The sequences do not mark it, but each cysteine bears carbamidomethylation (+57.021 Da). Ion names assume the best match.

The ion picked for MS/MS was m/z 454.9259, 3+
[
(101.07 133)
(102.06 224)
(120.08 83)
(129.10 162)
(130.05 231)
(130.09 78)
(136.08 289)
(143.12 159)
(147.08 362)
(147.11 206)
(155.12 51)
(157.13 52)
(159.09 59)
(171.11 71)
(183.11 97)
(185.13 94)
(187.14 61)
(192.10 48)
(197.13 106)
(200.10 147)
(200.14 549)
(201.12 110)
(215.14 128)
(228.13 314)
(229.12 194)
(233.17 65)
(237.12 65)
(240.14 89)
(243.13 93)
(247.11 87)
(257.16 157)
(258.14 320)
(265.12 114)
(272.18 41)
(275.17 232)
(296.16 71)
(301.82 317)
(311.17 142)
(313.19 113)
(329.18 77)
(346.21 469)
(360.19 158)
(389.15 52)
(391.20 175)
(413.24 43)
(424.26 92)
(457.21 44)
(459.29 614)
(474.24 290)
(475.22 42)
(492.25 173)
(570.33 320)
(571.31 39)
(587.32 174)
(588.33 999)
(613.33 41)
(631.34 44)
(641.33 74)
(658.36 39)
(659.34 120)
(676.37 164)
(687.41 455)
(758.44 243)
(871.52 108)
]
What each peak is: 147.11 (y1), 275.17 (y2), 346.21 (y3), 459.29 (y4), 588.33 (y5), 687.41 (y6), 758.44 (y7), 871.52 (y8), 228.13 (b2), 391.20 (b3), 492.25 (b4), 676.37 (b6), 129.10 (y1-18), 130.09 (y1-17), 257.16 (y2-18), 258.14 (y2-17), 329.18 (y3-17), 570.33 (y5-18), 571.31 (y5-17), 474.24 (b4-18), 475.22 (b4-17), 587.32 (b5-18), 658.36 (b6-18), 659.34 (b6-17), 200.14 (a2), 143.12 (int. AV-28), 157.13 (int. LA-28), 171.11 (int. AV), 185.13 (int. LA), 187.14 (int. TL-28), 197.13 (int. TL-18), 200.10 (int. AQ), 201.12 (int. VE-28), 215.14 (int. TL), 229.12 (int. VE), 237.12 (int. YT-28), 243.13 (int. EL), 247.11 (int. YT-18), 265.12 (int. YT), 313.19 (int. LAQ), 413.24 (int. LAVE), 101.07 (imm. Q), 102.06 (imm. E), 136.08 (imm. Y)
Matches: {"NLYTLAVELAQK": "confident, 99%"}
Modifications: none; Molecular formula: C62H103N15O19; Mass error: +0.3 ppm; Share of listed intensity explained: 80%; From protein: E3 ubiquitin-protein ligase PEP5 (SMACR_04158, A0A8S8ZQ59); Protein's organism: Sordaria macrospora; Residues the ladder does not order: N1-L2

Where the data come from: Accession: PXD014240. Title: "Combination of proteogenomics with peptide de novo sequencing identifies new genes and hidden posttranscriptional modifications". The analysed material came from Sordaria macrospora. Conditions of this sample: strain: R19027 (wild type); genotype: wild type; genome: PRJNA391581; material: mycelium; time: 7 days; medium: BMM liquid medium; method: trypsin digestion, pH 8. Protein digestion was performed with trypsin.